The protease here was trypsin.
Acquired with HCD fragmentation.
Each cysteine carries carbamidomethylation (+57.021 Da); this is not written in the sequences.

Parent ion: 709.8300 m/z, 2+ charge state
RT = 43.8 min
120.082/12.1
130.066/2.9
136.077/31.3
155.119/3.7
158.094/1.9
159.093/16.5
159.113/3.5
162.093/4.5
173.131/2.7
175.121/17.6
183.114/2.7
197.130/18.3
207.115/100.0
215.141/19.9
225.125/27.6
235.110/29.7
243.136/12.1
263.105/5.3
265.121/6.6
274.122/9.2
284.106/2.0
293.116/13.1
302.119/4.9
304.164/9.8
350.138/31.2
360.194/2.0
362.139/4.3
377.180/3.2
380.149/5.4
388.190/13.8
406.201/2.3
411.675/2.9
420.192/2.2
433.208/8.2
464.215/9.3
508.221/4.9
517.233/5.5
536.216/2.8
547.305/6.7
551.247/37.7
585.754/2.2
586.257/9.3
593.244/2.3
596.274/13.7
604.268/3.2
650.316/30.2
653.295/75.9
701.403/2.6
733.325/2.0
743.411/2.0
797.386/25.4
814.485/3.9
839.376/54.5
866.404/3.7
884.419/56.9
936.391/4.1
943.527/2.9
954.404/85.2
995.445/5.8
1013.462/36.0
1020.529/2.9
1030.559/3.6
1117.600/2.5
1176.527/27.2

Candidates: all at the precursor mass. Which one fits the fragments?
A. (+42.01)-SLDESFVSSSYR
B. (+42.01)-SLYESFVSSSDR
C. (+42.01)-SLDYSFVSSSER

The answer is B, (+42.01)-SLYESFVSSSDR.

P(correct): 0.99
Identified fragments: 120.082 is immonium F; 136.077 is immonium Y; 158.094 is y1-NH3+; 175.121 is y1+; 215.141 is a2+; 225.125 is b2-H2O+; 243.136 is b2+; 362.139 is internal YES-H2O; 377.180 is y3+; 380.149 is internal YES; 388.190 is b3-H2O+; 406.201 is b3+; 464.215 is y4+; 517.233 is b4-H2O+; 551.247 is y5+; 604.268 is b5-H2O+; 650.316 is y6+; 797.386 is y7+; 866.404 is y8-H2O+; 884.419 is y8+; 995.445 is y9-H2O+; 1013.462 is y9+; 1176.527 is y10+